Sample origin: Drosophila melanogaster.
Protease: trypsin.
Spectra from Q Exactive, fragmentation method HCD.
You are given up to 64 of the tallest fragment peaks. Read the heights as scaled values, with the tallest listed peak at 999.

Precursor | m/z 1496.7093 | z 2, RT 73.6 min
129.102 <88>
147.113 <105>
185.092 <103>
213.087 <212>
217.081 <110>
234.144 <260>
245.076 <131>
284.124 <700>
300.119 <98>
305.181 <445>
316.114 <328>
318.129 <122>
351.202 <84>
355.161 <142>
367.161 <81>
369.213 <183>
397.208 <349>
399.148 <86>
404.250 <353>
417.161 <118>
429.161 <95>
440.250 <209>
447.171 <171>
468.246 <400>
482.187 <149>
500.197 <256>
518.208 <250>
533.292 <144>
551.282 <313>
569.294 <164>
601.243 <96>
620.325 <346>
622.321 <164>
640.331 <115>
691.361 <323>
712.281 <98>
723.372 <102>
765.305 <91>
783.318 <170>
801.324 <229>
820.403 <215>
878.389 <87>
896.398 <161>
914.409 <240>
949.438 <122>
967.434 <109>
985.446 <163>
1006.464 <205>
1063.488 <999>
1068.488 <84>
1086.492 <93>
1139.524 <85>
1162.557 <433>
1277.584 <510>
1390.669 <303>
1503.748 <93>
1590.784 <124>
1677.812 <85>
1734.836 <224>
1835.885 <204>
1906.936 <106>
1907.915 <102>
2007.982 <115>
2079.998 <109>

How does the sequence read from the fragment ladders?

A neutral mass of 2991.404 Da follows from the precursor at m/z 1496.7093 with charge 2+.

y series read C-terminus first; origin at water plus a proton (19.018):
y1 147.113: +128.095 = K
y2 234.144: +87.031 = S
y3 305.181: +71.037 = A
y4 404.250: +99.069 = V
y5 533.292: +129.042 = E
y6 620.325: +87.033 = S
y7 691.361: +71.036 = A
y8 820.403: +129.042 = E
y9 949.438: +129.035 = E
y10 1006.464: +57.026 = G
y11 1063.488: +57.024 = G
y12 1162.557: +99.069 = V
y13 1277.584: +115.027 = D
y14 1390.669: +113.085 = L/I
y15 1503.748: +113.079 = L/I
y16 1590.784: +87.036 = S
y17 1677.812: +87.028 = S
y18 1734.836: +57.024 = G
y19 1835.885: +101.049 = T
y20 1906.936: +71.051 = A
y21 2007.982: +101.046 = T
Last y ion to MH+: 984.43 = a gap, left open

b series, N-terminal residue first, counted from a proton (1.007):
b 318.129: +317.122 = a gap that may be M + W (this step gives no order)
b 447.171: +129.042 = E
b 518.208: +71.037 = A
b 801.324: +283.116 = a gap that may be P + W (this step gives no order)
b 914.409: +113.085 = L/I
b 985.446: +71.037 = A
b 1086.492: +101.046 = T

The steps fix [317.122 Da]EA[283.116 Da]LATATGSSLLDVGGEEASEVASK, where a mass stands for residues that they leave open. Each L may be isoleucine.

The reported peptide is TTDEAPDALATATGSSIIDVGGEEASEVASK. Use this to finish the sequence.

The gap of 317.122 is TTD, calculated 317.122.
The gap of 283.116 is PDA, calculated 283.117.
The whole peptide comes to 2991.404 Da, against 2991.404 measured.

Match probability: 99%
Explained peaks:
129.10 → y1-H2O
147.11 → y1
185.09 → b2-H2O
213.09 → internal-PD
217.08 → internal-TD
234.14 → y2
245.08 → internal-DE
284.12 → internal-APD
300.12 → b3-H2O
305.18 → y3
316.11 → internal-DEA
318.13 → b3
355.16 → internal-APDA
397.21 → internal-PDAL
404.25 → y4
417.16 → internal-TDEA
429.16 → b4-H2O
447.17 → b4
468.25 → internal-PDALA
500.20 → b5-H2O
518.21 → b5
533.29 → y5
569.29 → internal-PDALAT
620.33 → y6
691.36 → y7
712.28 → b7-H2O
783.32 → b8-H2O
801.32 → b8
820.40 → y8
896.40 → b9-H2O
914.41 → b9
949.44 → y9
967.43 → b10-H2O
985.45 → b10
1006.46 → y10
1063.49 → y11
1068.49 → b11-H2O
1086.49 → b11
1139.52 → b12-H2O
1162.56 → y12
1277.58 → y13
1390.67 → y14
1503.75 → y15
1590.78 → y16
1677.81 → y17
1734.84 → y18
1835.89 → y19
1906.94 → y20
2007.98 → y21